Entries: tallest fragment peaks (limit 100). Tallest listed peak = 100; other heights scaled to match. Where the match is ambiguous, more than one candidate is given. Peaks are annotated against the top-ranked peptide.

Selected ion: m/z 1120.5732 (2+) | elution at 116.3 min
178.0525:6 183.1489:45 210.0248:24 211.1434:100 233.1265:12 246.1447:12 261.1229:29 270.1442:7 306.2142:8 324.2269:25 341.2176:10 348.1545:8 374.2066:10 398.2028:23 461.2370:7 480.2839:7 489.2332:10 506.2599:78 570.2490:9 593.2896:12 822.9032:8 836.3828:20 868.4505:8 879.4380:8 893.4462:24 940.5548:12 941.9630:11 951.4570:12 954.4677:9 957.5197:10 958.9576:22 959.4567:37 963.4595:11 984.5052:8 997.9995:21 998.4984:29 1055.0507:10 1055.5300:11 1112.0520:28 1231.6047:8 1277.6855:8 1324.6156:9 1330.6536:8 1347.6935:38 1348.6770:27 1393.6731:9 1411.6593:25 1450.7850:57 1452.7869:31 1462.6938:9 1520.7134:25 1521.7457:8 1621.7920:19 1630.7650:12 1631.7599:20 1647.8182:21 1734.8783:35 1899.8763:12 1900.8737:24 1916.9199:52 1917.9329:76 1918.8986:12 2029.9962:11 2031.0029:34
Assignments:
mz,ion
246.14,y2 +LN
506.26,y4 +PY
593.29,y5 +S
963.46,y8 +PSW
1462.69,y12
1916.92,y17
958.96,y17++
2030.00,y18 +L
211.14,b2 +IP
324.23,b3 +L
1277.69,b12
1734.88,b16
998.00,b18++ +PY
489.23,y4-NH3
1330.65,y11-NH3
1630.77,y14-NH3
1899.88,y17-NH3
306.21,b3-H2O
183.15,a2
1112.05,precursor-NH3++
233.13,internal PY-CO
261.12,internal PY
270.14,internal PTA
348.15,internal SPY
374.21,internal PYL
398.20,internal PTAQ
461.24,internal SPYL
480.28,internal PLPTA
570.25,internal PTAQGD
959.46,y17++ iso1
998.50,b18++ iso1
1631.76,y14-NH3 iso1
1900.87,y17-NH3 iso1
1917.93,y17 iso1
Sequence: IPLPTAQGDVREPSWSPYLN (90%)
Mods: none | Calculated monoisotopic mass: 2239.1273 Da | Intensity explained: 61% | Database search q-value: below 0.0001 | Source protein: Tol-Pal system protein TolB (tolB, P50601) | Protein's organism: Pseudomonas aeruginosa | Measured neutral mass: 2239.132 Da

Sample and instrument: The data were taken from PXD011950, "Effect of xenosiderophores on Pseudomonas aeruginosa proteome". In terms of species, the sample is from Pseudomonas aeruginosa PAO1. Conditions of this sample: strain: PAO1; material: cell lysate; medium: iron-starvation medium. Digested with trypsin. What were the spectra measured on? Q Exactive.